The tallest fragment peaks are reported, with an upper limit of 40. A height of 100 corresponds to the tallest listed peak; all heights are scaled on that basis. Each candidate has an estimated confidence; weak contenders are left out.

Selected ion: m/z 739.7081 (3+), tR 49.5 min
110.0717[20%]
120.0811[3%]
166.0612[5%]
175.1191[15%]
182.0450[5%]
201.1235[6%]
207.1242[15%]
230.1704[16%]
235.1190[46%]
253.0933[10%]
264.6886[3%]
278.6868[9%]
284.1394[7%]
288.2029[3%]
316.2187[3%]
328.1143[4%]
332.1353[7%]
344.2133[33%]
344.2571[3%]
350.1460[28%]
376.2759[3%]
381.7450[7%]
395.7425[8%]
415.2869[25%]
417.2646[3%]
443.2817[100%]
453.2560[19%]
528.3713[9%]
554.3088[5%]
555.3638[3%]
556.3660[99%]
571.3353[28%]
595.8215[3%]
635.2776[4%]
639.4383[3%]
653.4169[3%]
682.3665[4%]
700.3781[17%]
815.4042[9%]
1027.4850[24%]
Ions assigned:
- 443.2817: b2
- 556.3660: b3
- 235.1190: internal-PH
- 344.2133: b1
- 350.1460: internal-PHD
- 571.3353: y4
- 415.2869: a2
- 1027.4850: y8
- 110.0717: Imm-H
- 453.2560: b6++
- 700.3781: y5
- 230.1704: tag ion
- 207.1242: internal-PH-CO
- 175.1191: y1
- 253.0933: internal-HD
- 815.4042: y6
- 528.3713: a3
- 395.7425: b5++
- 284.1394: internal-PW
- 554.3088: y4-NH3
- 682.3665: y5-H2O
- 328.1143: internal-DPD
- 635.2776: internal-PHDIGD
- 316.2187: a1
- 595.8215: b9++
- 288.2029: y2
- 653.4169: b4
Ranked matches:
1. (tmt)-NVIPHDIGDPDDEPWLR (confidence 99%)
Molecular formula: C96[13C]4H150N25[15N]O31 | Monoisotopic mass: 2216.1065 Da | Bonds covered: 12 of 16 | Organism: Mus musculus

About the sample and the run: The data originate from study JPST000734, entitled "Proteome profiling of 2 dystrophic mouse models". The material is from Mus musculus. Experimental condition: strain: C57BL/6 background; material: tibialis anterior muscle; health: mixed: healthy and Duchenne muscular dystrophy models; multiplexed genotypes: wild type, mdx, mdx52 (3 mice each); fraction: IEF fraction 21. Cleaved with trypsin. For these measurements the instrument was Q Exactive and fragmentation was done by HCD.